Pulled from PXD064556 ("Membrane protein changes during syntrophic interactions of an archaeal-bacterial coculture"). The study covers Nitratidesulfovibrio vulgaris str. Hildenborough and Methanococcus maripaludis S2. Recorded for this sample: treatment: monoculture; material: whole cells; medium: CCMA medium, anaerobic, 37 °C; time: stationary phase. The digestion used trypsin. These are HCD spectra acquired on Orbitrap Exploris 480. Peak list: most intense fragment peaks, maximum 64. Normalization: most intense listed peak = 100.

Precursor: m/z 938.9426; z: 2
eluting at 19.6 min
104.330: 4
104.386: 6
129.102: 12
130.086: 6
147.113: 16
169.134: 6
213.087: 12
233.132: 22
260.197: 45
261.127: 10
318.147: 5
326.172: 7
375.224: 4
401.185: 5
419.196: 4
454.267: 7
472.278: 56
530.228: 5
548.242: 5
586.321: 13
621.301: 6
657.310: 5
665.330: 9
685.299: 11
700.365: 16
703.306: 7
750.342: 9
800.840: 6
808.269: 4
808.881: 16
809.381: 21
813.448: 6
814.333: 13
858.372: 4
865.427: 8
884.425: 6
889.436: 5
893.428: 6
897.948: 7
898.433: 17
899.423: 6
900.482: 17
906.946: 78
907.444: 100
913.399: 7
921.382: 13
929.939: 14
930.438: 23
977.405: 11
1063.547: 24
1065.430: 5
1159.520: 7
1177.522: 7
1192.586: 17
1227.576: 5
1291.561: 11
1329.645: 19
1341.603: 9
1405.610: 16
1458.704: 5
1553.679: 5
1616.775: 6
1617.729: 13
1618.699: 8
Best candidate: M(+15.99)IGTEHEYSINNPDLK
How sure: 99%
PTMs: oxidation on M1
Chemical formula: C80H125N21O29S
Calculated monoisotopic mass: 1875.8673 Da
Precursor error: +1.8 ppm
Bond coverage: 15 of 15
Peak assignments: 129.102 -> y(1)-H2O; 130.086 -> y(1)-NH3; 147.113 -> y(1); 213.087 -> int PD; 233.132 -> a(2); 260.197 -> y(2); 261.127 -> b(2); 318.147 -> b(3); 326.172 -> int PDL; 375.224 -> y(3); 401.185 -> b(4)-H2O; 419.196 -> b(4); 454.267 -> y(4)-H2O; 472.278 -> y(4); 530.228 -> b(5)-H2O; 548.242 -> b(5); 586.321 -> y(5); 621.301 -> b(6)-CH4SO; 665.330 -> y(11)++; 685.299 -> b(6); 700.365 -> y(6); 703.306 -> b(12)++; 750.342 -> b(7)-CH4SO; 800.840 -> b(14)-NH3++; 808.881 -> y(14)++; 809.381 -> y(14)++ iso1; 813.448 -> y(7); 865.427 -> y(15)++; 900.482 -> y(8); 906.946 -> precursor-CH4SO++; 907.444 -> precursor-CH4SO++ iso1; 929.939 -> precursor-H2O++; 930.438 -> precursor-NH3++; 977.405 -> b(8); 1063.547 -> y(9); 1159.520 -> b(10)-H2O; 1177.522 -> b(10); 1192.586 -> y(10); 1291.561 -> b(11); 1329.645 -> y(11); 1341.603 -> b(12)-CH4SO; 1405.610 -> b(12)